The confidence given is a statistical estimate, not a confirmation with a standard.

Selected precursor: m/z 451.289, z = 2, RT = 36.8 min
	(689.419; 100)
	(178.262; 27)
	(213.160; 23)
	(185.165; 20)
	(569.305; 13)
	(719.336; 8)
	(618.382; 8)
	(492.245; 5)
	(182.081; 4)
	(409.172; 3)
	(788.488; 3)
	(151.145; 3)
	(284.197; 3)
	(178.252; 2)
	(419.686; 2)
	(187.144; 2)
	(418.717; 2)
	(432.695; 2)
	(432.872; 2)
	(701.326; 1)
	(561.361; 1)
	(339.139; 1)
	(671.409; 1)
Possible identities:
1. IVAGSLITK - 99%
Elemental formula: C41H76N10O12 | Calculated mass: 900.5644 Da | Cleavages seen: 4 of 8 | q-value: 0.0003 | Source protein: Pre-mRNA-processing factor 40 homolog A (PRPF40A, O75400) | Observed mass: 900.563 Da
Fragment matches:
y5: 561.36
y6: 618.38
y7: 689.42
y8: 788.49
b2: 213.16
b3: 284.20
y7-18: 671.41
a2: 185.17

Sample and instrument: The sample was prepared from Homo sapiens. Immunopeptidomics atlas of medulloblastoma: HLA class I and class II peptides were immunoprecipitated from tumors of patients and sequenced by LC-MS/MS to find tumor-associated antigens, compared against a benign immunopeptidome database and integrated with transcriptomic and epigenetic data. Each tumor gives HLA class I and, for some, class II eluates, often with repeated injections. The sample: material: brain tumor tissue; clinical group: medulloblastoma; extract: HLA class I immunoprecipitation (W6/32). Digestion: none; peptides measured without protease treatment. Fragmentation by CID; spectra measured on Orbitrap Fusion Lumos.